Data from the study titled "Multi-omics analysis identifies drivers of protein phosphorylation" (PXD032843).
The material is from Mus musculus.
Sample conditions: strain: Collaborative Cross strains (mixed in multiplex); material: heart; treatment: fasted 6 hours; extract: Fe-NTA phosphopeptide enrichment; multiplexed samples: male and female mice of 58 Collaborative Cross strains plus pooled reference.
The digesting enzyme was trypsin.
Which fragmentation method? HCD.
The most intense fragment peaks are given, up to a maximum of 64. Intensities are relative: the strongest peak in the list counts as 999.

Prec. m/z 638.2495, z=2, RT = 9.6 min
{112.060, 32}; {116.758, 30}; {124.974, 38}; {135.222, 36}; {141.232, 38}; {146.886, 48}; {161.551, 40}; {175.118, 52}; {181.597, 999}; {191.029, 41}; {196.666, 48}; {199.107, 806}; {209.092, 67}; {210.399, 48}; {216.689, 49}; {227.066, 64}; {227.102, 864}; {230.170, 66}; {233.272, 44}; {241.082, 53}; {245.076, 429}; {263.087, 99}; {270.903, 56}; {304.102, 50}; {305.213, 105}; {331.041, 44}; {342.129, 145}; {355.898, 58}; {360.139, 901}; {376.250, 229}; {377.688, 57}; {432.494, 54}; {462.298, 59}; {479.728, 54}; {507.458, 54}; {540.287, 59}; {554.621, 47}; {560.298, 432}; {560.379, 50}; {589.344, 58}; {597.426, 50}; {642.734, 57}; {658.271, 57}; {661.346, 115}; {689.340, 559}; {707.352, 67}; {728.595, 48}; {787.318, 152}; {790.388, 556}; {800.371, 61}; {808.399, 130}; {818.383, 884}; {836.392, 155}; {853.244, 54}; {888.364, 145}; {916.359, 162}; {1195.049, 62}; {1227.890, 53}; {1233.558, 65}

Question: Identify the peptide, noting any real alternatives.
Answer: [TMTpro]-AS[Phospho]DEEPED
Estimated probability: 99%

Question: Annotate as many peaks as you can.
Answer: int. EP-CO at 199.107, int. EP-H2O at 209.092, int. EP at 227.102, y2-H2O at 245.076, y2 at 263.087, tag ion at 305.213, y3-H2O at 342.129, y3 at 360.139, b1 at 376.250, b3-H3PO4 at 560.298, b3 at 658.271, b4-H3PO4 at 689.340, b4 at 787.318, b5-H3PO4 at 818.383, a5 at 888.364, b5 at 916.359

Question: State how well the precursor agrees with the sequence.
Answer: The theoretical value, m/z 638.2511, yields a relative error of -2.5 ppm.